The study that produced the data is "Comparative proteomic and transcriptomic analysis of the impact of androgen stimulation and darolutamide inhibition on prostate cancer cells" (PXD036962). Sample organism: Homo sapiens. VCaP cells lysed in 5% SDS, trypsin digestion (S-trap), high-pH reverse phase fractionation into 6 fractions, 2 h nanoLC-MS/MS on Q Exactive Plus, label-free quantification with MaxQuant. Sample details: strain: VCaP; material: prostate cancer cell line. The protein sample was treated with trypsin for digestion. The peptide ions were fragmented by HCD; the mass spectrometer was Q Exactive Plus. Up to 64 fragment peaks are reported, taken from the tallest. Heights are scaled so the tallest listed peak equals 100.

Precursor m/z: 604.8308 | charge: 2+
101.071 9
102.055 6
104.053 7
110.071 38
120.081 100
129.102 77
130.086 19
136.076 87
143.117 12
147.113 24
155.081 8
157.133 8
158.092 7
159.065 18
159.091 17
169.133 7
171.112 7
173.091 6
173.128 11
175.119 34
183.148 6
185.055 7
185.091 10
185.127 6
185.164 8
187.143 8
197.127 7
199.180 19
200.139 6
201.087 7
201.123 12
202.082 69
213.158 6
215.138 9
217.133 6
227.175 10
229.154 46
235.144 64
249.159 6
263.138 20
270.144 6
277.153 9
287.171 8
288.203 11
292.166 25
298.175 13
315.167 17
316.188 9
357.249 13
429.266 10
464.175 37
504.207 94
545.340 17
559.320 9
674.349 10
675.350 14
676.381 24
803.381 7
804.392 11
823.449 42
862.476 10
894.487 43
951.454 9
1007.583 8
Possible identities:
* SNIAFMGTLVR - 0.90
Modified residues: none
Chemical formula: C53H89N15O15S
Explained intensity: 29%
Backbone bonds with an ion: 6 of 10
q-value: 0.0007
Protein match: Calcium-transporting ATPase type 2C member 1 (ATP2C1, P98194)
Residues: 214-224
Taxon: Homo sapiens
Assigned peaks:
mz,ion
175.119,y1
545.340,y5
676.381,y6
823.449,y7
894.487,y8
202.082,b2
315.167,b3
158.092,y1-17
185.055,b2-17
287.171,a3
104.053,immonium M
120.081,immonium F